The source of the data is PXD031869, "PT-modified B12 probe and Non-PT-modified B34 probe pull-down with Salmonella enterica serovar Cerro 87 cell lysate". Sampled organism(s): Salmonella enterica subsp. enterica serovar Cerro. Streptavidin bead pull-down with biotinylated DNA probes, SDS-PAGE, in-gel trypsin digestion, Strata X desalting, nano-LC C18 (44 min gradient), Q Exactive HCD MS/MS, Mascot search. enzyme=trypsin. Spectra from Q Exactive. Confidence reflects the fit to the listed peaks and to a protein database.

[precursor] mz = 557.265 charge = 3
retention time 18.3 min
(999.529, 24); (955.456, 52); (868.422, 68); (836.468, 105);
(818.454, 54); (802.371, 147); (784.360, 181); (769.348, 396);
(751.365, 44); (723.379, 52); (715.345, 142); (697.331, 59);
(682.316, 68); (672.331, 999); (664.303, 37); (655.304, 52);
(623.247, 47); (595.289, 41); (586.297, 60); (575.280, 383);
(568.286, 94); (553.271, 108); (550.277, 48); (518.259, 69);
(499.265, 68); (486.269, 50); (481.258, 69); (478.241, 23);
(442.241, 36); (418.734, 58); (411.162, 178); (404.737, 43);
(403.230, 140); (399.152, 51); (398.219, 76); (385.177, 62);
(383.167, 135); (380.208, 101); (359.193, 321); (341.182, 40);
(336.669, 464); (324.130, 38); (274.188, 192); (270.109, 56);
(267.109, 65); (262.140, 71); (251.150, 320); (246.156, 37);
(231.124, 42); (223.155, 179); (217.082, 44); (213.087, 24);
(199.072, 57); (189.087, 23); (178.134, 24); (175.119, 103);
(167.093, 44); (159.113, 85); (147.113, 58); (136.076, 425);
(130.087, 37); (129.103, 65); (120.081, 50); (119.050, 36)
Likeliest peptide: HLFTSESVSEGHPDK
Conf.: high, 99%
Competing matches: none close
Modified residues: none
Monoisotopic mass: 1668.7744 Da
Explained intensity: 43%
Bonds covered: 12 of 14
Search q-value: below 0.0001
Neutral mass: 1668.773 Da
Order taken from the database: H1-L2, G11-H12
Explained peaks: 147.113 y1 | 262.140 y2 | 359.193 y3 | 553.271 y5 | 682.316 y6 | 769.348 y7 | 385.177 y7++ | 868.422 y8 | 955.456 y9 | 251.150 b2 | 398.219 b3 | 499.265 b4 | 586.297 b5 | 715.345 b6 | 802.371 b7 | 129.103 y1-H2O | 130.087 y1-NH3 | 341.182 y3-H2O | 478.241 y4-H2O | 664.303 y6-H2O | 380.208 b3-H2O | 481.258 b4-H2O | 568.286 b5-H2O | 697.331 b6-H2O | 784.360 b7-H2O | 223.155 a2 | 324.130 internal EGH | 411.162 internal SEGH | 120.081 immonium F